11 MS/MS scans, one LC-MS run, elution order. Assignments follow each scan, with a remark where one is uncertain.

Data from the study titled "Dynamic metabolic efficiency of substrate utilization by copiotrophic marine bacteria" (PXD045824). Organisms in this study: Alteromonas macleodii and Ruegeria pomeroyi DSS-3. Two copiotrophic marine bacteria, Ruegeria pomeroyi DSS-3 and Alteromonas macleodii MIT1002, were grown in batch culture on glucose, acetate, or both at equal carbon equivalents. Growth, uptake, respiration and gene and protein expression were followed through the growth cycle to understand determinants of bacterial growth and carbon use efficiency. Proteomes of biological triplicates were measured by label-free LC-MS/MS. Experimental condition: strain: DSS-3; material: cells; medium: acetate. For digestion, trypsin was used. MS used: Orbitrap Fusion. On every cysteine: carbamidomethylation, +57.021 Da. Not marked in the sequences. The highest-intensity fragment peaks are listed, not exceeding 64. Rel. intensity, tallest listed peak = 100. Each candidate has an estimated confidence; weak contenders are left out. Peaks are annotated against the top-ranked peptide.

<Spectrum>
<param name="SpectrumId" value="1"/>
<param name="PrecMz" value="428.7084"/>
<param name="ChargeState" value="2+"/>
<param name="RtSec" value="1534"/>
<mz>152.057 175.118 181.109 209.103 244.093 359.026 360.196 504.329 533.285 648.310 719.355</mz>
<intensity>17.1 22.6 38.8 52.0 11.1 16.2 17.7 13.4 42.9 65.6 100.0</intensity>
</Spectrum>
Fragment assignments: 175.118 is y1, 533.285 is y4, 648.310 is y5, 719.355 is y6, 209.103 is b2, 181.109 is a2, 244.093 is int. DQ
Call: HADQMVR
Assignment confidence: high, 99%
Other contenders: nothing close

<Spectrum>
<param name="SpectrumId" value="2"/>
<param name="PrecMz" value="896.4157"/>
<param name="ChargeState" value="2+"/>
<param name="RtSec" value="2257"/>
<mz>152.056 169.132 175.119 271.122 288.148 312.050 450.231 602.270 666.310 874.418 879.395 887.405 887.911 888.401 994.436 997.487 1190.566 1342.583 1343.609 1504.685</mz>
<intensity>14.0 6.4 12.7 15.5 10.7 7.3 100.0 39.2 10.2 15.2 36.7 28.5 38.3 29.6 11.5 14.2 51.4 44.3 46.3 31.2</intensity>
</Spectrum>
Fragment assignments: 175.119 is y1, 450.231 is y4, 666.310 is y6, 994.436 is y9, 1190.566 is y11, 1504.685 is y14, 288.148 is b2, 602.270 is b5, 997.487 is b9, 271.122 is b2-NH3, 887.405 is precursor-H2O^2, 887.911 is precursor-NH3^2
Call: MRGQEPVAQETDSTSR
Assignment confidence: fairly high, 90%
Other contenders: nothing close

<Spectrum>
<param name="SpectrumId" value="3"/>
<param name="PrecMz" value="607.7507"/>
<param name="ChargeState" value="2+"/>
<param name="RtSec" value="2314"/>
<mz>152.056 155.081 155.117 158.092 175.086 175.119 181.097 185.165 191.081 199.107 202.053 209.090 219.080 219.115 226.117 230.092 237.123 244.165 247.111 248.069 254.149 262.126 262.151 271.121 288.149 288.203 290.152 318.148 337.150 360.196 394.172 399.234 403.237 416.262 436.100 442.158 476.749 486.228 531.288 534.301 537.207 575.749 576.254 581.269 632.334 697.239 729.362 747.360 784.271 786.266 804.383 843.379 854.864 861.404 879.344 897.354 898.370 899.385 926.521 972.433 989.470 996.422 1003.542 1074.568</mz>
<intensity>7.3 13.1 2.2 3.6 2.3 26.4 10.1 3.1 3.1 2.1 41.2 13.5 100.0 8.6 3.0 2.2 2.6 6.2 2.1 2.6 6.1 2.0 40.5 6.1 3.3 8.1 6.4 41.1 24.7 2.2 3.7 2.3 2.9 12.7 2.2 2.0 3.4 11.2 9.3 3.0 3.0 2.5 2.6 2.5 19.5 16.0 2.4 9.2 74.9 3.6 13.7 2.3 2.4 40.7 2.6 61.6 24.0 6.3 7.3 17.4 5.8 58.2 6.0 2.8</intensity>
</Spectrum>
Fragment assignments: 175.119 is y1, 262.151 is y2, 537.207 is y4, 697.239 is y5, 784.271 is y6, 897.354 is y7, 996.422 is y8, 219.080 is b2, 318.148 is b3, 158.092 is y1-NH3, 879.344 is y7-H2O, 155.081 is b2-CH4SO, 254.149 is b3-CH4SO, 290.152 is a3, 575.749 is precursor-CH4SO^2, 219.115 is int. M[+15.9949]V-CO, 247.111 is int. M[+15.9949]V, 248.069 is int. SC, 360.196 is int. M[+15.9949]VI, 576.254 is precursor-CH4SO^2 13C
Call: AM[+15.9949]VISCCDSR
Assignment confidence: high, 99%
Other contenders: nothing close
Probably mixed in: EPQGGDTDQLR (2+), giving 288.203 is y2, 416.262 is y3, 531.288 is y4, 632.334 is y5, 747.360 is y6, 804.383 is y7, 861.404 is y8, 989.470 is y9

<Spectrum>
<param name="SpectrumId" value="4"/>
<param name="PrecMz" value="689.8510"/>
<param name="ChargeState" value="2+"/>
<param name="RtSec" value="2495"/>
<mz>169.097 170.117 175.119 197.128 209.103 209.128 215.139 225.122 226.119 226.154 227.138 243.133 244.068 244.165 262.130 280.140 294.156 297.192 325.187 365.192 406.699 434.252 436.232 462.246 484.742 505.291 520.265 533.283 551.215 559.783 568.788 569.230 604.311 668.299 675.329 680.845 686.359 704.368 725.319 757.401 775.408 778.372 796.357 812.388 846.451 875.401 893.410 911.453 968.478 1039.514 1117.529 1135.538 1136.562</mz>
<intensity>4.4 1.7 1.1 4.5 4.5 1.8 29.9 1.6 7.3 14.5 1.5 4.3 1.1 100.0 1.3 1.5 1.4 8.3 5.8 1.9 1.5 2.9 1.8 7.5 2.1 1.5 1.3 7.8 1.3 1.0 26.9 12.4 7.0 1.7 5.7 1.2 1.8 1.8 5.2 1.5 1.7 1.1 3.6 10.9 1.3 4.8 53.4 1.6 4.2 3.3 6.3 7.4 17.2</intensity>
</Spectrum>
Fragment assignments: 244.165 is y2, 675.329 is y7, 812.388 is y8, 406.699 is y8^2, 911.453 is y9, 968.478 is y10, 484.742 is y10^2, 1039.514 is y11, 520.265 is y11^2, 1136.562 is y12, 568.788 is y12^2, 243.133 is b2, 704.368 is b7, 775.408 is b8, 846.451 is b9, 1135.538 is b12, 226.154 is y2-H2O, 227.138 is y2-NH3, 559.783 is y12-H2O^2, 225.122 is b2-H2O, 686.359 is b7-H2O, 757.401 is b8-H2O, 1117.529 is b12-H2O, 215.139 is a2, 680.845 is precursor-H2O^2, 169.097 is int. PA, 209.103 is int. HA, 226.119 is int. PAG, 280.140 is int. HAA, 294.156 is int. GVH, 325.187 is int. PAGV, 365.192 is int. AGVH, 462.246 is int. PAGVH, 533.283 is int. PAGVHA
Call: EIPAGVHAASSDPK
Assignment confidence: high, 99%
Other contenders: nothing close

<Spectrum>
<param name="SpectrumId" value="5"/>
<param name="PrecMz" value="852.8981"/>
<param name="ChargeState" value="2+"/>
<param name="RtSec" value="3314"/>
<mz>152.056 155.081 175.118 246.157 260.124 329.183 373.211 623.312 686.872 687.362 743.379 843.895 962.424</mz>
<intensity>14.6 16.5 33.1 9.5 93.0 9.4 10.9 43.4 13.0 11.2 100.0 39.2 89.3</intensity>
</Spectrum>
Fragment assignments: 175.118 is y1, 743.379 is y8, 962.424 is b8, 843.895 is precursor-H2O^2
Call: EFDRLEGDPNAGGATR
Assignment confidence: low, 60%
Other contenders: nothing close

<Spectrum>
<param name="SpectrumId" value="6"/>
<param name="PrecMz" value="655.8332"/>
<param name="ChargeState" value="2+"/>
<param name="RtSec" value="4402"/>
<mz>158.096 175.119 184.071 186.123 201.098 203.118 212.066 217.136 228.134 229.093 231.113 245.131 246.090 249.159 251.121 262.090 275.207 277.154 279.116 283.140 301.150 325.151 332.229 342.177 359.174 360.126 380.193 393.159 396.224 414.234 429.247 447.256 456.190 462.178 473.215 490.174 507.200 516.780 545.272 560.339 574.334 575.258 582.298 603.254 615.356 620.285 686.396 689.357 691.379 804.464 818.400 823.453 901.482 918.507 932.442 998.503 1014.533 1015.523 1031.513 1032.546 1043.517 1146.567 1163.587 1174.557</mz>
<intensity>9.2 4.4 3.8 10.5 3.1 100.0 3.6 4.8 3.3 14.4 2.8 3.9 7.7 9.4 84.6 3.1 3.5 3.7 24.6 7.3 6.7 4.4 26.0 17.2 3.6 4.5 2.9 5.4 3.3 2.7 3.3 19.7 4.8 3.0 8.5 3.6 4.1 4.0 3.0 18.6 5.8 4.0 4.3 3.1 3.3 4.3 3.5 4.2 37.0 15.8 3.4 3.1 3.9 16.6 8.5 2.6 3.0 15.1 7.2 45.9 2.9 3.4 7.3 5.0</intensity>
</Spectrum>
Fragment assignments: 275.207 is y2, 332.229 is y3, 447.256 is y4, 560.339 is y5, 691.379 is y6, 804.464 is y7, 918.507 is y8, 1032.546 is y9, 516.780 is y9^2, 1163.587 is y10, 582.298 is y10^2, 279.116 is b2, 393.159 is b3, 507.200 is b4, 620.285 is b5, 429.247 is y4-H2O, 901.482 is y8-NH3, 1014.533 is y9-H2O, 1015.523 is y9-NH3, 1146.567 is y10-NH3, 490.174 is b4-NH3, 603.254 is b5-NH3, 251.121 is a2, 186.123 is int. GK, 201.098 is int. NN-CO, 217.136 is int. LM-CO, 228.134 is int. NL, 229.093 is int. NN, 245.131 is int. LM, 246.090 is int. MN, 301.150 is int. DGK, 342.177 is int. NNL, 359.174 is int. NLM, 414.234 is int. IDGK, 473.215 is int. MNNL
Call: FMNNLMIDGKK
Assignment confidence: high, 99%
Other contenders: nothing close
Probably mixed in: FMVNEDGTLGAR (2+), giving 175.119 is y1, 574.334 is y6, 689.357 is y7, 818.400 is y8, 932.442 is y9, 1031.513 is y10

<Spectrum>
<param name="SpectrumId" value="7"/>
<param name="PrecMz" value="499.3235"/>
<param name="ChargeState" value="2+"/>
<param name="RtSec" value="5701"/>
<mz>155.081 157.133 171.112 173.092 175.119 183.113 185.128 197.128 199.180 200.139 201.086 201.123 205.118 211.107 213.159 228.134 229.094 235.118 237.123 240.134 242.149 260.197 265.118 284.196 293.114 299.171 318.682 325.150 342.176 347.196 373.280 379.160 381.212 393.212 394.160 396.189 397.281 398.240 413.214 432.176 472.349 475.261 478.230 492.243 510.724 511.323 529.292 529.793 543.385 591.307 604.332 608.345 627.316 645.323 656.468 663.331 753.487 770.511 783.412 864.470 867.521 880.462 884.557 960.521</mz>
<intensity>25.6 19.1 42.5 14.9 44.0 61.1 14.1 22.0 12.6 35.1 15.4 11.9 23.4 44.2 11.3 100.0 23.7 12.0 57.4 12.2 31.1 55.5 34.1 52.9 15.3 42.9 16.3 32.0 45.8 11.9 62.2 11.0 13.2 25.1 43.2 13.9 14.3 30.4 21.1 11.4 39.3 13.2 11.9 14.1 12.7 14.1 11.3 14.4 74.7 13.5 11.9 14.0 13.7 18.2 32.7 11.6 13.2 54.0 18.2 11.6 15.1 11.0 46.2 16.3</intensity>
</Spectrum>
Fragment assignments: 260.197 is y2, 373.280 is y3, 472.349 is y4, 543.385 is y5, 656.468 is y6, 770.511 is y7, 884.557 is y8, 228.134 is b2, 342.176 is b3, 753.487 is y7-NH3, 867.521 is y8-NH3, 211.107 is b2-NH3, 325.150 is b3-NH3, 608.345 is b6-NH3, 200.139 is a2, 284.196 is int. LAV, 299.171 is int. NLA, 397.281 is int. LAVL, 398.240 is int. NLAV, 413.214 is int. NNLA
Call: LNNLAVLLK
Assignment confidence: high, 99%
Other contenders: nothing close

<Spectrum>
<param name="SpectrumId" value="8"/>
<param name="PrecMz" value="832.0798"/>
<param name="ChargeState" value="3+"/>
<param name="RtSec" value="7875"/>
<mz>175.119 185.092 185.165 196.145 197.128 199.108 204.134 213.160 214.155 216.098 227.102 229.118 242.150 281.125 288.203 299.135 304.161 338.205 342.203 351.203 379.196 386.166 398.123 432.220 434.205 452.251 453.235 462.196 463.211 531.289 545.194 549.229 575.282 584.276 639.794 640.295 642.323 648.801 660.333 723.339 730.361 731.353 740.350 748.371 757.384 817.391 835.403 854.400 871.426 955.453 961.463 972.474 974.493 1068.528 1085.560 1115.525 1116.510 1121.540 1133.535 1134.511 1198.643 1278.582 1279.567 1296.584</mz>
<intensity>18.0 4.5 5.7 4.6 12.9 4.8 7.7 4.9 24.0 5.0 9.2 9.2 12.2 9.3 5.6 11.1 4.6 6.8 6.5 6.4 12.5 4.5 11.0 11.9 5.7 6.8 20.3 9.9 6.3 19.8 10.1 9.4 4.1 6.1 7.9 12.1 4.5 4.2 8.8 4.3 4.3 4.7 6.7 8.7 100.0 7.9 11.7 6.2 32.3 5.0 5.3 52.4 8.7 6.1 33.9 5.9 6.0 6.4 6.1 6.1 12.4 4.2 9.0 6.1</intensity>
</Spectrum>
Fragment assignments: 175.119 is y1, 304.161 is y2, 432.220 is y3, 531.289 is y4, 660.333 is y5, 757.384 is y6, 379.196 is y6^2, 871.426 is y7, 972.474 is y8, 1085.560 is y9, 1198.643 is y10, 242.150 is b2, 748.371 is b6, 835.403 is b7, 1133.535 is b10, 1296.584 is b11, 642.323 is y5-H2O, 740.350 is y6-NH3, 854.400 is y7-NH3, 955.453 is y8-NH3, 1068.528 is y9-NH3, 338.205 is b3-NH3, 452.251 is b4-H2O, 453.235 is b4-NH3, 584.276 is b5-NH3, 730.361 is b6-H2O, 817.391 is b7-H2O, 1115.525 is b10-H2O, 1116.510 is b10-NH3, 1278.582 is b11-H2O, 1279.567 is b11-NH3, 214.155 is a2, 185.092 is int. SP, 199.108 is int. PE-CO, 216.098 is int. TN, 227.102 is int. PE, 229.118 is int. LD, 281.125 is int. PSN-H2O, 299.135 is int. PSN, 342.203 is int. ILD, 386.166 is int. SPSN, 462.196 is int. PSNY, 575.282 is int. PSNYL
Call: QILDMFSPSNYLLTNPEVQER
Assignment confidence: high, 99%
Other contenders: nothing close

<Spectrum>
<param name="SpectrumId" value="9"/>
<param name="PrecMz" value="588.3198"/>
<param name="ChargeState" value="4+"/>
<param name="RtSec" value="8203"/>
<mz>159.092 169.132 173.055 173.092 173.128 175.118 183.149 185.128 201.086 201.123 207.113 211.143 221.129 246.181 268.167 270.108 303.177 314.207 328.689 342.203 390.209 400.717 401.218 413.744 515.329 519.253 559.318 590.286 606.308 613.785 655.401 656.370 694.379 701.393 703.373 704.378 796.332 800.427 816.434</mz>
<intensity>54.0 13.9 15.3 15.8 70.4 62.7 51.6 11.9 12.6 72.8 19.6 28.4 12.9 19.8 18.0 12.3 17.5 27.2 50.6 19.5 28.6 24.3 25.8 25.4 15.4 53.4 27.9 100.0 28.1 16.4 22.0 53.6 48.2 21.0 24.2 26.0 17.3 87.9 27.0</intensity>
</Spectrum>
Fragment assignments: 175.118 is y1, 303.177 is y3, 390.209 is y4, 519.253 is y5, 590.286 is y6, 703.373 is y7, 800.427 is y8, 400.717 is y8^2, 201.123 is b2, 314.207 is b3, 655.401 is b6, 173.128 is a2, 173.092 is int. AE-CO, 183.149 is int. PL-CO, 185.128 is int. LA, 201.086 is int. AE, 211.143 is int. PL, 268.167 is int. PLG, 342.203 is int. LLD
Call: SLLLDLVEPLGAEEAPLAESAGR
Assignment confidence: fairly high, 90%
Other contenders: nothing close

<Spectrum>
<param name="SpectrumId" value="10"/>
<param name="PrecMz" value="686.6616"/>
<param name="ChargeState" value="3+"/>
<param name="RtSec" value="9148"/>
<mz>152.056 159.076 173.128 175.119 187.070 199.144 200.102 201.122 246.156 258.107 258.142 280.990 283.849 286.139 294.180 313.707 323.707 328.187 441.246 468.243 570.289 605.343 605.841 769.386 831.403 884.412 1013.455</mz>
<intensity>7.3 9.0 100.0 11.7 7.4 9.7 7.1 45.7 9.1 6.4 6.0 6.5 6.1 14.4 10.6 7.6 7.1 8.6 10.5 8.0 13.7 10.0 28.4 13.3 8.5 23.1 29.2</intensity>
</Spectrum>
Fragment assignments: 294.180 is y2, 441.246 is y3, 570.289 is y4, 769.386 is y6, 884.412 is y7, 1013.455 is y8, 201.122 is b2, 468.243 is b5-H2O, 173.128 is a2, 159.076 is int. AD-CO, 187.070 is int. AD, 200.102 is int. AQ, 258.107 is int. QE, 286.139 is int. ADV, 328.187 is int. DVL
Call: SIADVLDMTVEDAQEFFK
Assignment confidence: fairly high, 90%
Other contenders: nothing close

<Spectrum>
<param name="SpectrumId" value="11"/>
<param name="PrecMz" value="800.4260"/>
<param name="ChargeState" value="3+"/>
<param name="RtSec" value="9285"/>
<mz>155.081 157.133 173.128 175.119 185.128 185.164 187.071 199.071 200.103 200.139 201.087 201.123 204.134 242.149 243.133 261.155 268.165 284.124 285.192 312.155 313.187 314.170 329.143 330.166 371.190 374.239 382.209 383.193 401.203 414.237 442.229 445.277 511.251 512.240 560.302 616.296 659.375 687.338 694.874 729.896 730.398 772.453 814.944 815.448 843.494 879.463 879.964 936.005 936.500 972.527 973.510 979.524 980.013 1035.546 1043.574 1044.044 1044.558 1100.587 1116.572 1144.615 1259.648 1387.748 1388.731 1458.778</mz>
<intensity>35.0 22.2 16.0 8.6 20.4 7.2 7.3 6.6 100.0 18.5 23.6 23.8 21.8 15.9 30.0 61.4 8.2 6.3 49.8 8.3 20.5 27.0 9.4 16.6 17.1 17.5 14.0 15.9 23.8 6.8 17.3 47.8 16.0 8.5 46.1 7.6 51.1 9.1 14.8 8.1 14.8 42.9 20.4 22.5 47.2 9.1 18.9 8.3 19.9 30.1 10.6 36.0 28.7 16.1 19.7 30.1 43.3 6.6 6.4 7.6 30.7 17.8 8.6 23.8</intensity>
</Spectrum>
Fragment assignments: 204.134 is y2, 261.155 is y3, 374.239 is y4, 445.277 is y5, 560.302 is y6, 659.375 is y7, 772.453 is y8, 843.494 is y9, 972.527 is y10, 1043.574 is y11, 1144.615 is y12, 1259.648 is y13, 1387.748 is y14, 1458.778 is y15, 729.896 is y15^2, 814.944 is y17^2, 879.463 is y18^2, 936.005 is y19^2, 979.524 is y20^2, 1044.044 is y21^2, 1100.587 is y22^2, 200.103 is b3, 313.187 is b4, 442.229 is b5, 511.251 is b6-H2O, 285.192 is a4, 414.237 is a5, 157.133 is int. AL-CO, 173.128 is int. SI-CO, 185.128 is int. AL, 187.071 is int. DA, 200.139 is int. AK, 201.087 is int. EA, 201.123 is int. SI, 242.149 is int. GAL, 243.133 is int. LE, 312.155 is int. LES-H2O, 314.170 is int. ALE, 330.166 is int. LES, 371.190 is int. GALE, 401.203 is int. ALES, 815.448 is y17^2 13C, 879.964 is y18^2 13C
Call: AGALESIEAVAKDTAEALVDALGGK
Assignment confidence: high, 99%
Other contenders: nothing close